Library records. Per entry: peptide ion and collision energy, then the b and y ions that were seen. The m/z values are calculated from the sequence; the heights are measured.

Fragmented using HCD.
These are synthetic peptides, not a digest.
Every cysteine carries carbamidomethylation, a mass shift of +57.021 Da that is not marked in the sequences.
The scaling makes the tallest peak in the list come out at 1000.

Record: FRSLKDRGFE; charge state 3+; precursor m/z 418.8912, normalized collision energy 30
148.060 (680) [y1]
196.108 (20) [b3^2+]
295.129 (60) [y2]
304.177 (170) [b2]
316.698 (20) [b5^2+]
374.211 (120) [b6^2+]
391.209 (600) [b3]
432.732 (20) [y7^2+]
452.262 (80) [b7^2+]
480.772 (360) [b8^2+]
504.293 (490) [b4]
508.251 (230) [y4]
554.299 (770) [y9^2+]
623.278 (1000) [y5]
632.388 (30) [b5]
747.415 (20) [b6]
751.373 (240) [y6]

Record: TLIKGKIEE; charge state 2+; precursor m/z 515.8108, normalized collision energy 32
148.060 (137) [y1]
215.139 (938) [b2]
277.103 (75) [y2]
328.223 (88) [b3]
352.203 (88) [y6^2+]
377.763 (25) [b7^2+]
390.187 (50) [y3]
408.745 (375) [y7^2+]
442.284 (125) [b8^2+]
465.287 (162) [y8^2+]
513.340 (25) [b5]
518.282 (62) [y4]
575.304 (600) [y5]
641.434 (125) [b6]
703.398 (1000) [y6]
754.519 (112) [b7]
816.483 (825) [y7]
883.561 (50) [b8]
929.567 (25) [y8]

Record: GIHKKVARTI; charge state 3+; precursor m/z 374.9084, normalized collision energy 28
132.102 (50) [y1]
171.113 (130) [b2]
280.182 (70) [y5^2+]
282.684 (140) [b5^2+]
308.172 (160) [b3]
332.219 (100) [b6^2+]
344.229 (80) [y6^2+]
389.251 (70) [y3]
408.277 (200) [y7^2+]
436.267 (110) [b4]
460.288 (730) [y4]
476.806 (1000) [y8^2+]
559.356 (530) [y5]
687.451 (510) [y6]
815.546 (60) [y7]

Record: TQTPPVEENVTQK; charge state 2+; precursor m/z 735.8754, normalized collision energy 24
230.114 (330) [b2]
331.161 (230) [b3]
376.219 (30) [y3]
522.272 (40) [y9^2+]
570.798 (1000) [y10^2+]
589.330 (10) [y5]
621.322 (210) [y11^2+]
718.373 (30) [y6]
847.416 (30) [y7]
1043.537 (80) [y9]
1140.589 (330) [y10]
1241.637 (130) [y11]

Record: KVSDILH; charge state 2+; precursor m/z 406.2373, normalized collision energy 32
156.077 (1000) [y1]
228.171 (40) [b2]
269.161 (260) [y2]
382.245 (60) [y3]
430.230 (50) [b4]
497.272 (30) [y4]
543.314 (50) [b5]
584.304 (240) [y5]
656.398 (20) [b6]
683.372 (130) [y6]

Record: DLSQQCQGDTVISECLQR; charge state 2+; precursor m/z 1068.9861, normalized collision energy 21
175.119 (250) [y1]
303.178 (130) [y2]
572.267 (220) [b5]
576.292 (300) [y4]
705.335 (140) [y5]
792.367 (1000) [y6]
847.385 (170) [y14^2+]
860.357 (180) [b7]
905.451 (600) [y7]
911.415 (170) [y15^2+]
954.931 (200) [y16^2+]
1004.519 (120) [y8]
1032.405 (80) [b9]
1105.567 (130) [y9]
1232.521 (120) [b11]
1277.615 (180) [y11]
1345.605 (290) [b12]
1405.674 (130) [y12]
1962.853 (90) [b17]